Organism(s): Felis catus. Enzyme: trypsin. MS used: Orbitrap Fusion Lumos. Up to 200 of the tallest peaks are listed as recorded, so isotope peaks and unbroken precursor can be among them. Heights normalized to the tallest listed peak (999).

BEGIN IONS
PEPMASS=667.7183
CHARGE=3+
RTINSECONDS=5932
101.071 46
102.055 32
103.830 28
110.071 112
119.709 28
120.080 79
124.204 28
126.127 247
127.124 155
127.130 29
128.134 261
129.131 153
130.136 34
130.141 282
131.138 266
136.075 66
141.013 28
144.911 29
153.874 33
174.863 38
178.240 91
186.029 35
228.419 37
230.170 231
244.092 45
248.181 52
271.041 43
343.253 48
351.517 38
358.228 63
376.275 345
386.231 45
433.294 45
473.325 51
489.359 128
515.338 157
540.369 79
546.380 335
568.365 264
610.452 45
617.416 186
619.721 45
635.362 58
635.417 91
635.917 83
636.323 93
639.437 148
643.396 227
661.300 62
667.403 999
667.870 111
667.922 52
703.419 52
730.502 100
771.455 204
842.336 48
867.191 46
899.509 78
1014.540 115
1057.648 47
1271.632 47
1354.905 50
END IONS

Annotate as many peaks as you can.
| m/z | ion |
|---|---|
| 376.275 | y1 |
| 489.359 | y2 |
| 546.380 | y3 |
| 617.416 | y4 |
| 730.502 | y5 |
| 515.338 | b3 |
| 643.396 | b4 |
| 771.455 | b5 |
| 899.509 | b6 |
| 1014.540 | b7 |
| 1271.632 | b9 |
| 244.092 | internal QD |
| 101.071 | immonium Q |
| 102.055 | immonium E |
| 230.170 | whole tag |
| 126.127 | reporter |
| 127.124 | reporter |
| 127.130 | reporter |
| 128.134 | reporter |
| 129.131 | reporter |
| 130.136 | reporter |
| 130.141 | reporter |
| 131.138 | reporter |

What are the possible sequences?
(tmt)-ATLQQQDQELAGLK(tmt) [0.99]

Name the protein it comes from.
Nuclear mitotic apparatus protein 1 N-terminal hook domain-containing protein (NUMA1, A0ABI8A9V2), residues 511 to 524.

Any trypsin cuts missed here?
No site was missed.

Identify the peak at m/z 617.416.
m/z 617.416, ion y4, the last 4 residues (AGLK), charge 1+.

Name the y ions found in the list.
y1, y2, y3, y4 and y5.